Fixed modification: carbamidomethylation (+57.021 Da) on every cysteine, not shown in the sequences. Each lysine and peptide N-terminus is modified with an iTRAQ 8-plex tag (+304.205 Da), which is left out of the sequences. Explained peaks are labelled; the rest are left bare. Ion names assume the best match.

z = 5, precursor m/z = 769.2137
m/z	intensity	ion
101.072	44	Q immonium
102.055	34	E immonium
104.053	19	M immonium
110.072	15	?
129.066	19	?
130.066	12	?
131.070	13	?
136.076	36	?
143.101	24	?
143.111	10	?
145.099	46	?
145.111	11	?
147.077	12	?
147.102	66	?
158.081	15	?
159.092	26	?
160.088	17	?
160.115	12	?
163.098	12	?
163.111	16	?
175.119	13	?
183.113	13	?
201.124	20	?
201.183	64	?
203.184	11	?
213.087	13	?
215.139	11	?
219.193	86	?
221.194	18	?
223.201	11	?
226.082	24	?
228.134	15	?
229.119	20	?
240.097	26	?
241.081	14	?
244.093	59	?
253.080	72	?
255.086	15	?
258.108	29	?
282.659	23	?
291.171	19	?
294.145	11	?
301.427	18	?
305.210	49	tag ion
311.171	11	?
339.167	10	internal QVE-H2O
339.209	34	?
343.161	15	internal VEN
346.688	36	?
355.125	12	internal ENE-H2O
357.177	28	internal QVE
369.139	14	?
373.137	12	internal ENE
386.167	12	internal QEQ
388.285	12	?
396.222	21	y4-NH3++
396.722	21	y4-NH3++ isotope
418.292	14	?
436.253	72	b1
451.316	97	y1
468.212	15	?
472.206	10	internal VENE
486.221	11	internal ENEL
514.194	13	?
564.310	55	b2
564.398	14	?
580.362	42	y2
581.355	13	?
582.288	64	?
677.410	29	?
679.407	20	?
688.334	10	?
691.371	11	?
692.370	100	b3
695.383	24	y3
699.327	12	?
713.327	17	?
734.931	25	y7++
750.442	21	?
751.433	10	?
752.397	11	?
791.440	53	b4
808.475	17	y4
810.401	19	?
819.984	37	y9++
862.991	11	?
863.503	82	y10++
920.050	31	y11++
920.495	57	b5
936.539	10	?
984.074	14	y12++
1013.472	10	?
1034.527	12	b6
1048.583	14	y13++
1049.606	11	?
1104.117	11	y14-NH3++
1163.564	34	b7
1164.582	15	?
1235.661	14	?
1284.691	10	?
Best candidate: MQQVENELDQVQEQLSVANNKLDEK
Reliability: 0.99
PTMs: only the fixed ones | Monoisotopic mass: 3841.0296 Da | Precursor error: +0.7 ppm | Intensity explained: 43% | Cleavages seen: 17 of 24 | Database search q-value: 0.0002 | From protein: Slow tropomyosin isoform (C7M84_017086, A0A423SL41) | Protein positions: 50-74 | Order not shown by the fragments: L8-Q12, V17-A18, N19-K21

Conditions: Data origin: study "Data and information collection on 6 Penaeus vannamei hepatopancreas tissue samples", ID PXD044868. The analysed material came from Penaeus vannamei. Experimental condition: material: hepatopancreas; treatment: white spot syndrome virus infection; time: 12 h post infection. Cleavage enzyme: trypsin. Note that the instrument was Q Exactive HF.